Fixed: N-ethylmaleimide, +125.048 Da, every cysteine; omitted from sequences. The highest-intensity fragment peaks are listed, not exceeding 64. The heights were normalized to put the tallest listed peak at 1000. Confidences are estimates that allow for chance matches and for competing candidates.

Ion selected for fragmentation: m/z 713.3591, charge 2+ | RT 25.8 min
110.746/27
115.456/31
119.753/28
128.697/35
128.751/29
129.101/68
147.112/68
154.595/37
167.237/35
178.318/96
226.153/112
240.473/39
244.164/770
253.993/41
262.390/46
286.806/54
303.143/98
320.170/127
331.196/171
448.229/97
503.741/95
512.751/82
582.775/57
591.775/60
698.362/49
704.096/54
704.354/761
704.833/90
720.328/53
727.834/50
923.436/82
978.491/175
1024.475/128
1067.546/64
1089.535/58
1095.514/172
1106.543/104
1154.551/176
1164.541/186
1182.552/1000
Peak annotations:
147.112 → y1
244.164 → y2
331.196 → y3
978.491 → y10
1106.543 → y11
320.170 → b2
448.229 → b3
923.436 → b8
1024.475 → b9
512.751 → b9^2
1095.514 → b10
1182.552 → b11
591.775 → b11^2
129.101 → y1-18
226.153 → y2-18
303.143 → b2-17
503.741 → b9-18^2
1164.541 → b11-18
582.775 → b11-18^2
1154.551 → a11
704.354 → prec-18^2
704.833 → prec-17^2
Proposed peptides:
- YRQPGSSFTASPK - 99%
Formula: C63H96N18O20 | Calculated mass: 1424.7048 Da | Precursor mass error: -0.8 ppm | Bonds covered: 7 of 12 | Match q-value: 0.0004 | Order not fixed by the main ion series: Y1-R2, P4-F8

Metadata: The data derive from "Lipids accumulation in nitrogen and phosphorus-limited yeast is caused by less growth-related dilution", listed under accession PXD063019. Species in the dataset: Yarrowia lipolytica and Rhodotorula toruloides. Sample details: strain: IFO0880; material: cells; method: label-free data-dependent acquisition, Orbitrap Fusion Lumos. Digestion was done with trypsin. The fragments were produced by HCD.